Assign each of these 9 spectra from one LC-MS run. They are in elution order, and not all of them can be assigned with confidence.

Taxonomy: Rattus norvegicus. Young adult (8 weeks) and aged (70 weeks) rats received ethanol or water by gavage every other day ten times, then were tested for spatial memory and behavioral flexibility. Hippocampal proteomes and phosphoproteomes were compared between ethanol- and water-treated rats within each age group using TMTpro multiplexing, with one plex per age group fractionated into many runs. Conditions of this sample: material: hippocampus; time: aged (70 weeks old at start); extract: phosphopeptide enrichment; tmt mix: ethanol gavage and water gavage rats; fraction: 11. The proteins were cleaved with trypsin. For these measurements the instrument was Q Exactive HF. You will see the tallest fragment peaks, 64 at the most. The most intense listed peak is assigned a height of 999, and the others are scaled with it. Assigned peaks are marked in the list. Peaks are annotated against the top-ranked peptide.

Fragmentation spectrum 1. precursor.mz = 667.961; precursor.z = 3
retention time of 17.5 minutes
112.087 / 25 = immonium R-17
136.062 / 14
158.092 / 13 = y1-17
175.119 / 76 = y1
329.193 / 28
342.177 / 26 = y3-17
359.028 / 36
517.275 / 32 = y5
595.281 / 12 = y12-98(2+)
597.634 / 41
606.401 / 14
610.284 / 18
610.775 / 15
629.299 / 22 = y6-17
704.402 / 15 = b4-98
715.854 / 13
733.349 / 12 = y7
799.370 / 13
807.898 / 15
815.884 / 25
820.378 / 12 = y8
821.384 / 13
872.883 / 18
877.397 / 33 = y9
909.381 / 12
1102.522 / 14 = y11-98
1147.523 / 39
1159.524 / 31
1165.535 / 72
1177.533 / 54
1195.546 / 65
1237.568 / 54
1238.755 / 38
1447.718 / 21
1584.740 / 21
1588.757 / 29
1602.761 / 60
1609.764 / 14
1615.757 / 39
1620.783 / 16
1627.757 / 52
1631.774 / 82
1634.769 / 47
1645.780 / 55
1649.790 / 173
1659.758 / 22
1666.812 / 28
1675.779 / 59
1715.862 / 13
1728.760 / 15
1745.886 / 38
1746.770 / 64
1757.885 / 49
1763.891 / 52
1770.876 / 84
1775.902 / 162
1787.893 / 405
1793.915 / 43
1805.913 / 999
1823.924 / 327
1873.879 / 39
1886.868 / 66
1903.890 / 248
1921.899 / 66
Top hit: [TMTpro]-S[Phospho]RSSS[Phospho]RGSSEASPSR (0.65); alternatively [TMTpro]-SRS[Phospho]SS[Phospho]RGSSEASPSR (0.20)
Positional isomers that this scan does not fully resolve.
Observed mass: 2000.861 Da

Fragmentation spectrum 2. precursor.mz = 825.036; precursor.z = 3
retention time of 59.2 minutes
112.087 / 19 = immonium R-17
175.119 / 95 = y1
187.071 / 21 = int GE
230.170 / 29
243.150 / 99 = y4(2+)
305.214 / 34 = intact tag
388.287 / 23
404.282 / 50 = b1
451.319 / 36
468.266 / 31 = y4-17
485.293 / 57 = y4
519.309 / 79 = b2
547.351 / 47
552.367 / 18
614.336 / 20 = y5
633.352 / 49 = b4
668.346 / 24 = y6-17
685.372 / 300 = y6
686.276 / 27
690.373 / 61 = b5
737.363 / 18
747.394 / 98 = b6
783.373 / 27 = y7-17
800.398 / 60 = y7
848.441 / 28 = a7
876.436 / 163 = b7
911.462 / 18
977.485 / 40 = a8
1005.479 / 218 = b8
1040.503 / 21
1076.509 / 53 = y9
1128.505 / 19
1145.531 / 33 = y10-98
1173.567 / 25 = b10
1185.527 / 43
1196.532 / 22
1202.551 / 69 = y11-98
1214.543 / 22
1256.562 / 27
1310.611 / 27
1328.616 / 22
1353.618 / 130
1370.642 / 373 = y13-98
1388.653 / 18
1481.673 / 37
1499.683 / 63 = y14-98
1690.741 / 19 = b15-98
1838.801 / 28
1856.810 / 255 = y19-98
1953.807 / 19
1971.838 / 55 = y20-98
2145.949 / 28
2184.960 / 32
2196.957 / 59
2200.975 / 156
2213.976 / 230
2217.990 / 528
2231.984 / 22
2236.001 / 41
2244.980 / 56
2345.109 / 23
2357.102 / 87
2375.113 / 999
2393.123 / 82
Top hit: [TMTpro]-VDGGGGEEPAGS[Phospho]FEDAEGPRR (0.99)
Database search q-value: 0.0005; Observed mass: 2472.086 Da

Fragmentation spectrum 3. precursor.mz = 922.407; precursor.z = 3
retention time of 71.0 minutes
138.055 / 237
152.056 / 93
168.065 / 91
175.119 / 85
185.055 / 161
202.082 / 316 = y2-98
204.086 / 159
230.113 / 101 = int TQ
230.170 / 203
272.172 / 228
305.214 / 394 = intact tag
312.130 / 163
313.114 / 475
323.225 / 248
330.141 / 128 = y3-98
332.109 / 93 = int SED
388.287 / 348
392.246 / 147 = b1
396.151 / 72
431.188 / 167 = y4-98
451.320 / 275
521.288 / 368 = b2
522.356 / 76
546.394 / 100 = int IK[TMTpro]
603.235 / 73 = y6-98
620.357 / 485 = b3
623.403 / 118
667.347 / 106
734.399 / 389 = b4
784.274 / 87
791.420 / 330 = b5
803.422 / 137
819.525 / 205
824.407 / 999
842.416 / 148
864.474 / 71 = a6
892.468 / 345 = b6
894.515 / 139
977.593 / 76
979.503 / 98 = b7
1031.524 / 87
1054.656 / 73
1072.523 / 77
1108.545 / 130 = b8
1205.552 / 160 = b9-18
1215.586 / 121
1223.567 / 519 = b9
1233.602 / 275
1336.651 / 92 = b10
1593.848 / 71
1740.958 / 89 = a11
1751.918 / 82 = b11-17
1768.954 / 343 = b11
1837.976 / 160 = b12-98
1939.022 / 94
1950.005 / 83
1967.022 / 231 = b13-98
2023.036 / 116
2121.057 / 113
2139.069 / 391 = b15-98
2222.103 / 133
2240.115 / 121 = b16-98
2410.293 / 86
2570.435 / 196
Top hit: [TMTpro]-SEVNGTSEDIK[TMTpro]S[Phospho]EGDTQS[Phospho]N (0.98)
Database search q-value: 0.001; Observed mass: 2764.199 Da

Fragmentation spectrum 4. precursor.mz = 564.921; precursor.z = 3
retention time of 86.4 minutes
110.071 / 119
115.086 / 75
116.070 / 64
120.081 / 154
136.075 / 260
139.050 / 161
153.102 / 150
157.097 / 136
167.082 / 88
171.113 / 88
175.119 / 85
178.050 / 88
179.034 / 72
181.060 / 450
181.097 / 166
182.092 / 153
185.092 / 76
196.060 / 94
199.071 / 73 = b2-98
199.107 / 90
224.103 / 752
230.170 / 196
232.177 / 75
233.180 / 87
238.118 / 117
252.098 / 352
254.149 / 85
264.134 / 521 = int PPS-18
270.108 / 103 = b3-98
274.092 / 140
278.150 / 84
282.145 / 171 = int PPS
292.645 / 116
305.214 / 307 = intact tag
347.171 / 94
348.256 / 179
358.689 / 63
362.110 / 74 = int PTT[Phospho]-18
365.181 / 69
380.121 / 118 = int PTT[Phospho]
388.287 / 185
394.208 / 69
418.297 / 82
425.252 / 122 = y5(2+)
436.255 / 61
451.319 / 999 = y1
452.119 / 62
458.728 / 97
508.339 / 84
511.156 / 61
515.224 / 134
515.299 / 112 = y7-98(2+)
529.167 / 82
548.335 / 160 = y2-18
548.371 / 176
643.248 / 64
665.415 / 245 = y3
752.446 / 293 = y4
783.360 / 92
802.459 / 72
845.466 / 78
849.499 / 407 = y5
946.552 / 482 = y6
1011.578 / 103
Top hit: [Acetyl]-SS[Phospho]APTT[Phospho]PPSVDK[TMTpro] (0.45); alternatively [Acetyl]-S[Phospho]SAPTT[Phospho]PPSVDK[TMTpro] (0.30); alternatively [Acetyl]-SSAPT[Phospho]T[Phospho]PPSVDK[TMTpro] (0.10); alternatively [Acetyl]-SS[Phospho]APT[Phospho]TPPSVDK[TMTpro] (0.05)
Positional isomers that this scan does not fully resolve.
Observed mass: 1691.741 Da

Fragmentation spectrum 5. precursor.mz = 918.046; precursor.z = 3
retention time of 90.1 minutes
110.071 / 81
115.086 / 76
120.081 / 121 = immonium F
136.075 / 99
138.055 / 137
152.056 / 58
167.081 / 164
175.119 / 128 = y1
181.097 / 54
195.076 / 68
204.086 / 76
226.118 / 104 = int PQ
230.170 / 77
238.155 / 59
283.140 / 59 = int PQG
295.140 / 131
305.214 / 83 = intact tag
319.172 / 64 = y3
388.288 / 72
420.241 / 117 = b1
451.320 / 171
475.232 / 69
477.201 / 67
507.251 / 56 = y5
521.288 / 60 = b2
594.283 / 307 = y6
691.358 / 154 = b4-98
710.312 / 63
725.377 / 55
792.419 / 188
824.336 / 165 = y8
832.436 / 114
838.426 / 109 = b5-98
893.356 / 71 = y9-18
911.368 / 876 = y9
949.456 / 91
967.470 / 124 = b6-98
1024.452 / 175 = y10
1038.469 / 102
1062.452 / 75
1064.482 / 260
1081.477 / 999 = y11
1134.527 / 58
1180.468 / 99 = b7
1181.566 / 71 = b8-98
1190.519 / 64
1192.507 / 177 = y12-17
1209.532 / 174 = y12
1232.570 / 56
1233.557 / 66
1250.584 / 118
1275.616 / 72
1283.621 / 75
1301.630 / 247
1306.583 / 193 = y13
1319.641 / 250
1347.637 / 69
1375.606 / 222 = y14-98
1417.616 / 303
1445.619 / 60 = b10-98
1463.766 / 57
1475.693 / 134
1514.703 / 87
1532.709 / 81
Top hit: [TMTpro]-DTTS[Phospho]FEDVS[Phospho]PQGISDDSSTGSR (0.65); alternatively [TMTpro]-DTT[Phospho]SFEDVS[Phospho]PQGISDDSSTGSR (0.35)
Positional isomers that this scan does not fully resolve.
Observed mass: 2751.116 Da

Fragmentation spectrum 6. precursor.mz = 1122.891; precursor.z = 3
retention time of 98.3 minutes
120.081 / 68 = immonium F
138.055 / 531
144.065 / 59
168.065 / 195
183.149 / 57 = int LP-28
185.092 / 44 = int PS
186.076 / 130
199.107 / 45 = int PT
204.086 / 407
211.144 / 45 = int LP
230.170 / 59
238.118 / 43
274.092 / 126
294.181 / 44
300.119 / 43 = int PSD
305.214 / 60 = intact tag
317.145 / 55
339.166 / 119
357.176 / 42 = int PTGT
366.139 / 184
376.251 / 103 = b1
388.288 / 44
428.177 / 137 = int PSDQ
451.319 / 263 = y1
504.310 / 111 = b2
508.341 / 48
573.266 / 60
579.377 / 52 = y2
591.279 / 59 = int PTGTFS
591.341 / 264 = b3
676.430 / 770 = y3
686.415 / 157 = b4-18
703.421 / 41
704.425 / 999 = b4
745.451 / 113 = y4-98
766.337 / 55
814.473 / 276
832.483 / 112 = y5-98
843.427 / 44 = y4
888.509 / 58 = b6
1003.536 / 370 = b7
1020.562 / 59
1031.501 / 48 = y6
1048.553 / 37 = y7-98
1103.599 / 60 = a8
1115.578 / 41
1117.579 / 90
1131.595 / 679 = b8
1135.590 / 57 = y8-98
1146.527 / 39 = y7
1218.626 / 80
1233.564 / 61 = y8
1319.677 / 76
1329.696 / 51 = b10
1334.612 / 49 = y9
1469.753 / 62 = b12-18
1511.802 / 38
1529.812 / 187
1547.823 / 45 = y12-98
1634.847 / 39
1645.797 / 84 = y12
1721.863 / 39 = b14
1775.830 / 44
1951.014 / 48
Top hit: [TMTpro]-AQSLPSDQPTGTFSPLTTSDTSS[Phospho]PQK[TMTpro] (0.99)
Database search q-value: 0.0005; Observed mass: 3365.651 Da

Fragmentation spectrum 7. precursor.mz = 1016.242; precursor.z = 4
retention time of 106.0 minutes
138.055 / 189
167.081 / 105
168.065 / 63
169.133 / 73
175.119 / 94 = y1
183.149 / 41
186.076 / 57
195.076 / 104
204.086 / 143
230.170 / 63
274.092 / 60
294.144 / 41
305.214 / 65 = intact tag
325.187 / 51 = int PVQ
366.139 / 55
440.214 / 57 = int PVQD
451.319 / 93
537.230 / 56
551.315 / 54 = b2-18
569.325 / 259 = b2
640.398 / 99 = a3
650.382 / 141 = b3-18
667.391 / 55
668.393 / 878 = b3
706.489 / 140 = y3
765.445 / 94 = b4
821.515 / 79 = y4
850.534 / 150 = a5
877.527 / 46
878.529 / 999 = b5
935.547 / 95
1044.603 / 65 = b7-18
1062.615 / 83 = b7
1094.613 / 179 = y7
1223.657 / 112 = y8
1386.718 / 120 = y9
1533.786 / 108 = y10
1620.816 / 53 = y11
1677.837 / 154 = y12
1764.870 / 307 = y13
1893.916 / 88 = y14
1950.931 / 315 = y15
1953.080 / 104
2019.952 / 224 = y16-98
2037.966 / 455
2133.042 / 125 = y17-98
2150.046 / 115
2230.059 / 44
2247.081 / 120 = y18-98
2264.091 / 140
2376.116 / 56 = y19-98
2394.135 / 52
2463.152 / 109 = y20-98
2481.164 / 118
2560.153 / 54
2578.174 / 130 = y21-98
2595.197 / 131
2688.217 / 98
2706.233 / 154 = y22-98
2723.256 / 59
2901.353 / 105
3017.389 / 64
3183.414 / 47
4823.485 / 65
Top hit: [TMTpro]-YTVPLPSPVQDSENLS[Phospho]GESGSFYEGTDDK[TMTpro]VR (0.60); alternatively [TMTpro]-YTVPLPSPVQDS[Phospho]ENLSGESGSFYEGTDDK[TMTpro]VR (0.35)
Positional isomers that this scan does not fully resolve.
Observed mass: 4060.939 Da

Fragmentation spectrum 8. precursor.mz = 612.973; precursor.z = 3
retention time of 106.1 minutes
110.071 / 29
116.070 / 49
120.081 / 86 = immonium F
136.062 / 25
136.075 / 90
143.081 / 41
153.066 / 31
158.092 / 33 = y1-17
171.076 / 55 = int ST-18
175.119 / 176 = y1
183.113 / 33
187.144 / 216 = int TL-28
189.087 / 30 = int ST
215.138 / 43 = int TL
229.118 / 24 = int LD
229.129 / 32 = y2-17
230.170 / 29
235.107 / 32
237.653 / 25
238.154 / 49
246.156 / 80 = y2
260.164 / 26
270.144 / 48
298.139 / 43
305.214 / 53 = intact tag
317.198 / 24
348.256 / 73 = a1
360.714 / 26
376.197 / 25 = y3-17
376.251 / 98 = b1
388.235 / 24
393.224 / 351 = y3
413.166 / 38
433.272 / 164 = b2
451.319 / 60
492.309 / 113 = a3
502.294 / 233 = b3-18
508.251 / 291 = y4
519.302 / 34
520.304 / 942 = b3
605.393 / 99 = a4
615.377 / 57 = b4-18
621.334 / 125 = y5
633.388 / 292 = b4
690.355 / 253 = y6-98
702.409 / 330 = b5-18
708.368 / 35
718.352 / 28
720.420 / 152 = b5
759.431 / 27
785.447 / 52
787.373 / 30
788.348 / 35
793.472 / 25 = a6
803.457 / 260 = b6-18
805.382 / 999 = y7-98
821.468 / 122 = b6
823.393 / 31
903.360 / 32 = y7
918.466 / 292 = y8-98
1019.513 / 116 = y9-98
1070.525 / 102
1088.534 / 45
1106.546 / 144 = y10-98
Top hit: [TMTpro]-AGSISTLDS[Phospho]LDFAR (0.99)
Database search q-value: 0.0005; Observed mass: 1835.897 Da

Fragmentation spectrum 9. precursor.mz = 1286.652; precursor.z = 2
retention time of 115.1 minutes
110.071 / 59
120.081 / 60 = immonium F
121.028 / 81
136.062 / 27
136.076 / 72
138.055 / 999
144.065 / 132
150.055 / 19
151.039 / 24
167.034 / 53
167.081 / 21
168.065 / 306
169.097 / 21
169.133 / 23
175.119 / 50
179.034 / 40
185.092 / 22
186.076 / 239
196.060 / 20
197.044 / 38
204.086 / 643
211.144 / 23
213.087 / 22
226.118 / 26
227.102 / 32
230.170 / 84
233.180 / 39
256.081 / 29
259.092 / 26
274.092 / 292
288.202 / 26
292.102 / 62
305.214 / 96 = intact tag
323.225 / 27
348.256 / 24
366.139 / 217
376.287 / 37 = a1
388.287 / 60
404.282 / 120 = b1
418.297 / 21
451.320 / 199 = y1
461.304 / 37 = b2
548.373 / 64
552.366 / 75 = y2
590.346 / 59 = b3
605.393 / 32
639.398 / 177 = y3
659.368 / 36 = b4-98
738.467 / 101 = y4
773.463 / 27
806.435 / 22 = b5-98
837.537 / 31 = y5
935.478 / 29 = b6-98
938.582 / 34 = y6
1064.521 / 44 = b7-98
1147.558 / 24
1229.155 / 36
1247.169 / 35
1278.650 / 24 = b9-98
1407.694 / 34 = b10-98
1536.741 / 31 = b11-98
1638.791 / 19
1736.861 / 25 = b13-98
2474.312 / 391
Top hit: [TMTpro]-VGES[Phospho]FEETLEETVVSTK[TMTpro] (0.99)
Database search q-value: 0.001; Observed mass: 2571.289 Da